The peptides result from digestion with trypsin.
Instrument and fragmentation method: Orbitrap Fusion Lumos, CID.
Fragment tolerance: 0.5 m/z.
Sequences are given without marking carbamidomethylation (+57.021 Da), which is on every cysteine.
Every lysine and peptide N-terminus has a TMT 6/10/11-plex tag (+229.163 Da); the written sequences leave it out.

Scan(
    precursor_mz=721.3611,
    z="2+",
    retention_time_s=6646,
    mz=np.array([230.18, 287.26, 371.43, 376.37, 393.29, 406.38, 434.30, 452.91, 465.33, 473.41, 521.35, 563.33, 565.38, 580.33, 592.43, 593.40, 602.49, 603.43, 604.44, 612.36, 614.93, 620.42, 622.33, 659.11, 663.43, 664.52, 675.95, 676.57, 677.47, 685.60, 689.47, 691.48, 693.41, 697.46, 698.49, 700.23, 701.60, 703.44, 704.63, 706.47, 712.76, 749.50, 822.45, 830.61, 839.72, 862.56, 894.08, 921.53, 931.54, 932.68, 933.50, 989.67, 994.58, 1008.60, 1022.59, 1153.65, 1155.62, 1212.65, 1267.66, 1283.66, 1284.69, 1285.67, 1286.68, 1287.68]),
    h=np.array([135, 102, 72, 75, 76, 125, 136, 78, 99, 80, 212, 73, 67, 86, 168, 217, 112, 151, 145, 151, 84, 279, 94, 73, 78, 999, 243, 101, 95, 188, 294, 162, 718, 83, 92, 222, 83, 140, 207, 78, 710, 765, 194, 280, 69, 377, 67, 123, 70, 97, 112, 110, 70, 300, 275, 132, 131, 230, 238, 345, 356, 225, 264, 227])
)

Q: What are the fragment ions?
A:
y4	580.33
y5	693.41
y6	822.45
y7	921.53
y8	1008.60
y9	1155.62
b1	287.26
b2	434.30
b3	521.35
b4	620.42
b5	749.50
b6	862.56
b7	1022.59
b8	1153.65
b9	1267.66
y4-NH3	563.33
b4-H2O	602.49
a2	406.38
a4	592.43
a7	994.58
prec-H2O²⁺	712.76

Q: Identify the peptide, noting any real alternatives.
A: GFSVELCMNR (very strong)

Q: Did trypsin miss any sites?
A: The peptide contains none.